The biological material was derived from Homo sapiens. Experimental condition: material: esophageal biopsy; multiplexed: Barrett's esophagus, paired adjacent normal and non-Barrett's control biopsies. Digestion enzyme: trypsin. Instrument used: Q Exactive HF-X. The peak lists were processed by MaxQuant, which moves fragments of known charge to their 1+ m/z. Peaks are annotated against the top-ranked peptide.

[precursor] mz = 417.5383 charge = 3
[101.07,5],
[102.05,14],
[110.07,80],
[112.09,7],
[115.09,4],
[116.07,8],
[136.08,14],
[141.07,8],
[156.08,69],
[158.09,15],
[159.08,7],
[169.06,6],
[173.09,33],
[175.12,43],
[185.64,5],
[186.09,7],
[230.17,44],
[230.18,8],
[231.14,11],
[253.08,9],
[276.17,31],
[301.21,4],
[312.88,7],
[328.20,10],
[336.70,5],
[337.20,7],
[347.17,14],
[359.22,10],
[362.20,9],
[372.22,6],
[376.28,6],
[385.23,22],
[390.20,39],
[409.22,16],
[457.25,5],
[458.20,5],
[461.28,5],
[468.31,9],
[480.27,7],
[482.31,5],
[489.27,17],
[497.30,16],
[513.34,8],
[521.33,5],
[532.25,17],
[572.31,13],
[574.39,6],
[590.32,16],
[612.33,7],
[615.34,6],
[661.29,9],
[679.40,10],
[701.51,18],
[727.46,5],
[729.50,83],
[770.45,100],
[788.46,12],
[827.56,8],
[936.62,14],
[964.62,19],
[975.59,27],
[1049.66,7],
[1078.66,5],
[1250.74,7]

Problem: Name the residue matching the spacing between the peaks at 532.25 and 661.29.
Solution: The spacing comes out at 129.04. That corresponds to glutamate (E), residue mass 129.04.

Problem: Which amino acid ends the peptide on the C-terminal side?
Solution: Arginine, i.e. R.

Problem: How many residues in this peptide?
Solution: Length: 9 residues.

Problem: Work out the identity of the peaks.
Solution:
m/z 175.12: y1
m/z 347.17: y3
m/z 532.25: y5
m/z 661.29: y6
m/z 390.20: b1
m/z 489.27: b2
m/z 590.32: b3
m/z 158.09: y1-NH3
m/z 458.20: y4-NH3
m/z 572.31: b3-H2O
m/z 362.20: a1
m/z 461.28: a2
m/z 101.07: immonium Q
m/z 102.05: immonium E
m/z 112.09: immonium R-NH3
m/z 230.17: intact tag

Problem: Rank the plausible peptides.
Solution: [TMT6plex]-C[Carbamidomethyl]VTEGQGDR
Confidence: firm

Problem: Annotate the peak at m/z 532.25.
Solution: The ion at m/z 532.25 is y5, corresponding to the last 5 residues (GQGDR), charge 1+.

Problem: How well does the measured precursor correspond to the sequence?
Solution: The computed m/z is 417.5381; the error is therefore +0.5 ppm.